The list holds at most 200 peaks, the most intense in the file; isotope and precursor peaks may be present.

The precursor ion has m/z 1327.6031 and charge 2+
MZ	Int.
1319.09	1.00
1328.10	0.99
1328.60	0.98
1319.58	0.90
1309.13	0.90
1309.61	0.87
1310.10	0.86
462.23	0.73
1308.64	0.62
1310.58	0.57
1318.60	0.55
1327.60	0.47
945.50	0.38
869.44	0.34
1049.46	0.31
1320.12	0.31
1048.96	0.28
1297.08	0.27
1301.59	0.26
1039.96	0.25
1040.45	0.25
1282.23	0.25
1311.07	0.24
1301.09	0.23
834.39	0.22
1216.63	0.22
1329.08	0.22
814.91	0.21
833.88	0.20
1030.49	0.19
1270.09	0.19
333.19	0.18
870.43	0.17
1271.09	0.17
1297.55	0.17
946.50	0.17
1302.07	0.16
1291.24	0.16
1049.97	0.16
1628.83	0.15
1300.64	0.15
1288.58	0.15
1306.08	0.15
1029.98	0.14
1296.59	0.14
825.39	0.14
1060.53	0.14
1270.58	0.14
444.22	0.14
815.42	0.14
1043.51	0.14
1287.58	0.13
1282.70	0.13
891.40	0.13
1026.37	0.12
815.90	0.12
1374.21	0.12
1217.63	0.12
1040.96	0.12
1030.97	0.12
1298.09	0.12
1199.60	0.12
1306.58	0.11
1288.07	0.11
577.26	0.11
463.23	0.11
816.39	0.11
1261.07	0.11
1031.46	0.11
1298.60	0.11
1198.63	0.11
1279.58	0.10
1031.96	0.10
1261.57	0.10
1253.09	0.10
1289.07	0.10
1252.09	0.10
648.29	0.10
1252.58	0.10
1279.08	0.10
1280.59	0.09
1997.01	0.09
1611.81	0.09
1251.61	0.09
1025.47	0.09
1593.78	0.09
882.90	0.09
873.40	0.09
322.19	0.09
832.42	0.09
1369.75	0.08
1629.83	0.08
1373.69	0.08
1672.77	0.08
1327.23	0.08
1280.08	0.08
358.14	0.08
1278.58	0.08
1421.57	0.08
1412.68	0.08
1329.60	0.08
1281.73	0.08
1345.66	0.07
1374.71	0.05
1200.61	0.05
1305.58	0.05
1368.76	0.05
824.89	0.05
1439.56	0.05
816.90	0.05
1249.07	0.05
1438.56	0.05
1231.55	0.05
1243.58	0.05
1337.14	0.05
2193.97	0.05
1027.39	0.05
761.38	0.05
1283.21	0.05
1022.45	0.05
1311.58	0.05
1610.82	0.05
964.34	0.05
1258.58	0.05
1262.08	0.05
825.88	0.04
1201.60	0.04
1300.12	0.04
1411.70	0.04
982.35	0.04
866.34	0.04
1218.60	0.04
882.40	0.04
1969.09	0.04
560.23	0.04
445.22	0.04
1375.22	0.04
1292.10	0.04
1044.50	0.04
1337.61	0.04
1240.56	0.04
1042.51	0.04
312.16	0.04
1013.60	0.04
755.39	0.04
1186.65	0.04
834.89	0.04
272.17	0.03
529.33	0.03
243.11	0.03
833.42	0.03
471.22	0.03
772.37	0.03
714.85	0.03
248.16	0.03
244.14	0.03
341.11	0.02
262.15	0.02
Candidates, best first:
#1 DTILDWEDSLPDRDLALADEASR and a potassium ion in place of a proton (+37.956 Da), position not fixed by the fragments (0.90)
Protein match: NAD-dependent protein deacylase sirtuin-6 (SIRT6, Q8N6T7); Protein's organism: Homo sapiens
What each peak is:
262.15 y2
333.19 y3
462.23 y4
577.26 y5
648.29 y6
761.38 y7
832.42 y8
945.50 y9
1060.53 y10
1216.63 y11
714.85 y13++
1628.83 y15
814.91 y15++
891.40 y16++
1048.96 y18++
1270.09 y22++
873.40 b7
1026.37 b8
1438.56 b12
1240.56 b22++
244.14 y2-H2O
444.22 y4-H2O
560.23 y5-NH3
1042.51 y10-H2O
1043.51 y10-NH3
1198.63 y11-H2O
1199.60 y11-NH3
1610.82 y15-H2O
1611.81 y15-NH3
882.40 y16-H2O++
882.90 y16-NH3++
1039.96 y18-H2O++
2193.97 y19-H2O
1261.07 y22-H2O++
312.16 b3-H2O
1231.55 b22-H2O++
1318.60 prec-H2O++
1319.09 prec-NH3++
1327.60 prec++
445.22 y4-H2O 13C
463.23 y4 13C
815.42 y15++ 13C
833.42 y8 13C
946.50 y9 13C
1049.46 y18++ 13C
1049.97 y18++ 13C2
1200.61 y11-NH3 13C
1201.60 y11-NH3 13C2
1217.63 y11 13C
1261.57 y22-H2O++ 13C
1262.08 y22-H2O++ 13C2
1270.58 y22++ 13C
1271.09 y22++ 13C2
1328.10 prec++ 13C
1328.60 prec++ 13C2
1439.56 b12 13C
1629.83 y15 13C

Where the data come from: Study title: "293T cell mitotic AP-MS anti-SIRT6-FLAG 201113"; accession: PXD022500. The origin of the sample is Homo sapiens. Digestion was done with trypsin. Run on Q Exactive HF, fragmented with HCD.